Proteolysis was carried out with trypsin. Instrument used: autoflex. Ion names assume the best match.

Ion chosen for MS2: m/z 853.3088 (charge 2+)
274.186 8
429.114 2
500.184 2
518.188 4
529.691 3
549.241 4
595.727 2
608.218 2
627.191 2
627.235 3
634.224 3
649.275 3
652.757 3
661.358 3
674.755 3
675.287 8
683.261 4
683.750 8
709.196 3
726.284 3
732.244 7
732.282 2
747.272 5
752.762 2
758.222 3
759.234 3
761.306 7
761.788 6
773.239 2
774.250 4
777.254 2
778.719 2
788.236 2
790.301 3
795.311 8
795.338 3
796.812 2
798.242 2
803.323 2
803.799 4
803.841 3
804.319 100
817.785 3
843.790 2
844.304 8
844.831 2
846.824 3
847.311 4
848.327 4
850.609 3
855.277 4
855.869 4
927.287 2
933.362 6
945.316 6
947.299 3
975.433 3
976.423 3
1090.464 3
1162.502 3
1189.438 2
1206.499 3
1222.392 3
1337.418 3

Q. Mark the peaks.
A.
274.186 y2
549.241 y4
945.316 y8
732.244 y12^2
518.188 b4
761.306 b6
933.362 b8
675.287 y6-H3PO4
790.301 y7-H3PO4
927.287 y8-H2O
975.433 y9-H3PO4
1090.464 y10-H3PO4
683.261 y12-H3PO4^2
500.184 b4-H2O
804.319 parent-H3PO4^2
844.304 parent-H2O^2

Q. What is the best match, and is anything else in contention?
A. IEC(cam)DDKGDGS(ph)C(cam)DVR [99%]

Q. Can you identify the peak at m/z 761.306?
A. m/z 761.306 is labelled b6, which refers to the first 6 residues (IECDDK), charge 1+.